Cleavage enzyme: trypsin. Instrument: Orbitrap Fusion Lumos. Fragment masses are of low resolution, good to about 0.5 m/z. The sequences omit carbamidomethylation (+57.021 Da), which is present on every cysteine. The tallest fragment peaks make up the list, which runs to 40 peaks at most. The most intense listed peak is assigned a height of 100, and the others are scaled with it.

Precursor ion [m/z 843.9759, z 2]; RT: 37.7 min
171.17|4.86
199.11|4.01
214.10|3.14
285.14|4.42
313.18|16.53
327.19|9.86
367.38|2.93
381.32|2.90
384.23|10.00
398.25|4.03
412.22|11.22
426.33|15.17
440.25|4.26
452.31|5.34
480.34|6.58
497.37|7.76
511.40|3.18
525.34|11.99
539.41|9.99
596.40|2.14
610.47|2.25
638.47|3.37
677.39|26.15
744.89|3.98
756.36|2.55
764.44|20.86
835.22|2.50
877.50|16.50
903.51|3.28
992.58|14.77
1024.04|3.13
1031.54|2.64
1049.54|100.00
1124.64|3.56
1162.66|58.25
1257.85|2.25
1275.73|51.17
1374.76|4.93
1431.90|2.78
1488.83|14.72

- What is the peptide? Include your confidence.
  VVGGVLIGDLSPQSAFK
Probability correct: 99%

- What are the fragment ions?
  171.17 (a2); 199.11 (b2); 285.14 (a4); 313.18 (b4); 384.23 (a5); 412.22 (b5); 452.31 (y4); 497.37 (a6); 525.34 (b6); 610.47 (a7); 638.47 (b7); 677.39 (y6); 744.89 (y15 2+); 764.44 (y7); 835.22 (precursor-H2O 2+); 877.50 (y8); 992.58 (y9 or b11-H2O); 1031.54 (y10-H2O); 1049.54 (y10); 1162.66 (y11); 1275.73 (y12); 1374.76 (y13); 1431.90 (y14); 1488.83 (y15)

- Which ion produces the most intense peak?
  The peak at m/z 1049.54 is y10: the last 10 residues (GDLSPQSAFK), charge 1+.